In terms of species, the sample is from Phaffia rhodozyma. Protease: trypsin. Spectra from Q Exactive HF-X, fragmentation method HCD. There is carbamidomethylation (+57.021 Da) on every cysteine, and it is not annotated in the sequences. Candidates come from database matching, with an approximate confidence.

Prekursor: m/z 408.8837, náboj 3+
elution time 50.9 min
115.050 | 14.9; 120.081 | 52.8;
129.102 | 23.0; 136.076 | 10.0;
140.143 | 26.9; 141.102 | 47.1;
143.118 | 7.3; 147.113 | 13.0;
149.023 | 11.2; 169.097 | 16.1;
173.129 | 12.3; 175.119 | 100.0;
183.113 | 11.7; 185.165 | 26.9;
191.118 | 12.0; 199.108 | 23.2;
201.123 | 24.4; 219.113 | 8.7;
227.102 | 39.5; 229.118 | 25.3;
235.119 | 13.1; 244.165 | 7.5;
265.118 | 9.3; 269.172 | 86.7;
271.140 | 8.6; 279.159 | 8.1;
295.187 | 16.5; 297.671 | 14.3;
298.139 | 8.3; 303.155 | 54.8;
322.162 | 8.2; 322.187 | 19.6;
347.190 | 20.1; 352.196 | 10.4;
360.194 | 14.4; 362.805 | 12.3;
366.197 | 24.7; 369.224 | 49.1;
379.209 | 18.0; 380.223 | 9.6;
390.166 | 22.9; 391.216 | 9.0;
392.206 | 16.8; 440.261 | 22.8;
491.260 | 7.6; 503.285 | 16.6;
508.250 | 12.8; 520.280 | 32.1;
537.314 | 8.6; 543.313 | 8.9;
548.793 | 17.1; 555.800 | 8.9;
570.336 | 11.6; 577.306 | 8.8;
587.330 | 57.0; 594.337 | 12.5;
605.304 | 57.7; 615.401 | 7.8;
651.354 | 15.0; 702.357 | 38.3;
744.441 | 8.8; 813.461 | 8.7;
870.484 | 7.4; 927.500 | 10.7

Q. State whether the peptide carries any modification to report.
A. Yes, specifically a diglycine remnant of ubiquitin on K6.

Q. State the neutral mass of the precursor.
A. A neutral mass of 1223.629 Da follows from (m/z − 1.00728) × 3.

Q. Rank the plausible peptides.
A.
1. APEYLK(gg)SFR	99%

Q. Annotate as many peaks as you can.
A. y1 = 175.119, y2 = 322.187, y4 = 651.354, y6 = 927.500, y8^2 = 577.306, b2 = 169.097, b3 = 298.139, a2 = 141.102, internal PEY = 390.166, Imm-F = 120.081, Imm-Y = 136.076

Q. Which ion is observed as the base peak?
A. m/z 175.119: y1, the last residue (R), charge 1+.

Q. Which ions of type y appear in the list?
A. y1, y2, y4, y6 and y8.

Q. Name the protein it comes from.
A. PRA1 family protein (A0A0F7SFF6), residues 7 to 15.